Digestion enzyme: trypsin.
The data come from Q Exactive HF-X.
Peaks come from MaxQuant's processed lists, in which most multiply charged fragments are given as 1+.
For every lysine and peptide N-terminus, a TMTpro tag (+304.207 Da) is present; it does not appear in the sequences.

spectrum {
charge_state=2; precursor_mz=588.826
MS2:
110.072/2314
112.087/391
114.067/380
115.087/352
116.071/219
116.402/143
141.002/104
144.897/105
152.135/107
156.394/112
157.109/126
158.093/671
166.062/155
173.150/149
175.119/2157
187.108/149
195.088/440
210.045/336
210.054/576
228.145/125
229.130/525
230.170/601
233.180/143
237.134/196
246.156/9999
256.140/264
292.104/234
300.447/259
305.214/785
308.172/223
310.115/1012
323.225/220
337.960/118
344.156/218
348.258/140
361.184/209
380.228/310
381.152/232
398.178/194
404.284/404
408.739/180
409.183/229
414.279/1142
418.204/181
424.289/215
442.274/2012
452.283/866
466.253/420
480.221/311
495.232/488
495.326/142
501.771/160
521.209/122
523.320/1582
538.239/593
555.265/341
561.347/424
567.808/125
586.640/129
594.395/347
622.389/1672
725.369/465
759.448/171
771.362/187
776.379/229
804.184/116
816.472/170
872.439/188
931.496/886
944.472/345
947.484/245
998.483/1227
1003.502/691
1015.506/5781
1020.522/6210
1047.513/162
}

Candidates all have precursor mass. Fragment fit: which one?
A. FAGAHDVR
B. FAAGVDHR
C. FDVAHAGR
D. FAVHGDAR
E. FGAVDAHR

D, which is FAVHGDAR. b and y ions matched to peaks: 5 for A, 5 for B, 5 for C, 16 for D and 4 for E.

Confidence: 0.99
Ions assigned: 110.072 [imm. H] | 112.087 [imm. R-NH3] | 157.109 [y1-H2O] | 158.093 [y1-NH3] | 175.119 [y1] | 195.088 [internal HG] | 228.145 [y2-H2O] | 229.130 [y2-NH3] | 237.134 [internal VH] | 246.156 [y2] | 305.214 [intact tag] | 308.172 [internal AVH] | 310.115 [internal HGD] | 344.156 [y3-NH3] | 361.184 [y3] | 380.228 [b4^2+] | 381.152 [internal HGDA] | 408.739 [b5^2+] | 409.183 [internal VHGD] | 418.204 [y4] | 424.289 [a1] | 452.283 [b1] | 466.253 [b6^2+] | 495.326 [a2] | 501.771 [b7^2+] | 523.320 [b2] | 538.239 [y5-NH3] | 555.265 [y5] | 594.395 [a3] | 622.389 [b3] | 725.369 [y7] | 759.448 [b4] | 816.472 [b5] | 931.496 [b6]